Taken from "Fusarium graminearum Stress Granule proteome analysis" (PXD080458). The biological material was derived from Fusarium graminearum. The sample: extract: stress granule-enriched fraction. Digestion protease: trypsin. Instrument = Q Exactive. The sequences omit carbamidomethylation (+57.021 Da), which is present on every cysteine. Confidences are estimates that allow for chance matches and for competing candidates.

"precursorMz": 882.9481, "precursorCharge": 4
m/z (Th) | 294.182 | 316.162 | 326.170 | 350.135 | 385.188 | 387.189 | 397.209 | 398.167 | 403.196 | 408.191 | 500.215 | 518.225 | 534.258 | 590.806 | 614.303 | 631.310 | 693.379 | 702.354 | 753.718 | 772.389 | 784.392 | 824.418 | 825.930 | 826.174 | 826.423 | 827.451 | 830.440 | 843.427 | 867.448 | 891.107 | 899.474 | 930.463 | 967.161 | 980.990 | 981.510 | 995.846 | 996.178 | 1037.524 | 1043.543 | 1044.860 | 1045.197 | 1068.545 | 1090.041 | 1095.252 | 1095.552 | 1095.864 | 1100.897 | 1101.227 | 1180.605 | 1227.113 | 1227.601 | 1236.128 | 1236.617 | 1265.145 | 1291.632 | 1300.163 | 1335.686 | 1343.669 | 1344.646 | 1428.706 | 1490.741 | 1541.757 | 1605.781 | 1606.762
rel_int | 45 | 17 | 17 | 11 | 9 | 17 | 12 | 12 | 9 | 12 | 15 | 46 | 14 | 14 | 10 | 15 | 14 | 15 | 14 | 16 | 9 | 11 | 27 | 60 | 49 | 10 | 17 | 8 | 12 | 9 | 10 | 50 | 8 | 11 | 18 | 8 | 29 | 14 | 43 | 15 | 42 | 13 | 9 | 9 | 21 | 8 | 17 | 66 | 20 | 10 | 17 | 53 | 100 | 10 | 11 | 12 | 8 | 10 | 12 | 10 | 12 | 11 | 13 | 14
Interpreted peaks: 294.18 (y2 +FK), 772.39 (y6), 843.43 (y7 +A), 1043.54 (y9 +LS), 1180.61 (y10 +H), 590.81 (y10++), 1343.67 (y11 +Y), 1490.74 (y12 +F), 1605.78 (y13 +D), 980.99 (y16++ +LNK), 1037.52 (y17++ +L), 1236.13 (y21++), 824.42 (y21+++), 1335.69 (y23++ +AK), 995.85 (y26+++ +SDI), 1044.86 (y27+++ +F), 1068.55 (y28+++ +A), 1100.90 (y29+++ +P), 326.17 (b3 +[Acetyl]-SVP), 397.21 (b4 +A), 631.31 (b6 +FS), 930.46 (b9 +DIA), 1300.16 (b23++), 1227.11 (y21-H2O++), 1227.60 (y21-NH3++), 350.14 (internal-FSD), 387.19 (internal-SDIA), 398.17 (internal-PAND), 403.20 (internal-PAFS), 518.23 (internal-PAFSD), 1045.20 (y27+++ isotope)
Likeliest peptide: [Acetyl]-SVPAFSDIAKPANDLLNKDFYHLSATTFEFK - 0.99
PTMs: acetylation on the N-terminus; Calculated mass: 3527.7613 Da; Precursor error: +0.6 ppm; Matched intensity: 48%; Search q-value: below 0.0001; Precursor neutral mass: 3527.763 Da